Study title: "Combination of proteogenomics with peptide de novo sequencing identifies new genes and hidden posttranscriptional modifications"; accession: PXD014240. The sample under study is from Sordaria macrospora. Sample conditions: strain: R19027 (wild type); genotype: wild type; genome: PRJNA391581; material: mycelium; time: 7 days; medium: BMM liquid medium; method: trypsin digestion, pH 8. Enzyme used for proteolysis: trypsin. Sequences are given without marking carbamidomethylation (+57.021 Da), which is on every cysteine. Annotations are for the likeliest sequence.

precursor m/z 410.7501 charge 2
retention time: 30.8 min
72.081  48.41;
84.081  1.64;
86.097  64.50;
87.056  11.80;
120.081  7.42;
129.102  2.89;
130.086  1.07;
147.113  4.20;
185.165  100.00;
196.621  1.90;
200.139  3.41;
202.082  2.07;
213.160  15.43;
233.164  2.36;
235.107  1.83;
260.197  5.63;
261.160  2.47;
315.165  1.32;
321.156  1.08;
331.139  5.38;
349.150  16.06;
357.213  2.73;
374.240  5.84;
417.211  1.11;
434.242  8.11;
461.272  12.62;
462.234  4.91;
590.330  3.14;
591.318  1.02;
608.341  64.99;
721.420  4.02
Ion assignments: [(147.113, "y1 +K"), (260.197, "y2 +I"), (374.240, "y3 +N"), (461.272, "y4 +S"), (608.341, "y5 +F"), (721.420, "y6 +I"), (213.160, "b2 +VI"), (129.102, "y1-H2O"), (130.086, "y1-NH3"), (357.213, "y3-NH3"), (590.330, "y5-H2O"), (591.318, "y5-NH3"), (185.165, "a2"), (202.082, "SN internal"), (233.164, "IF-CO internal"), (235.107, "FS internal"), (261.160, "IF internal"), (315.165, "SNI internal"), (331.139, "FSN-H2O internal"), (349.150, "FSN internal"), (462.234, "IFSN internal"), (72.081, "immonium V"), (84.081, "immonium K-NH3"), (86.097, "immonium L/I"), (87.056, "immonium N"), (120.081, "immonium F")]
Matches:
1. VIFSNIK [very high, 99%]
Modifications: none; Calculated mass: 819.4854 Da; Mass error: +0.3 ppm; Bonds covered: 6 of 6; Protein's organism: Sordaria macrospora; Stretches of unproven order: none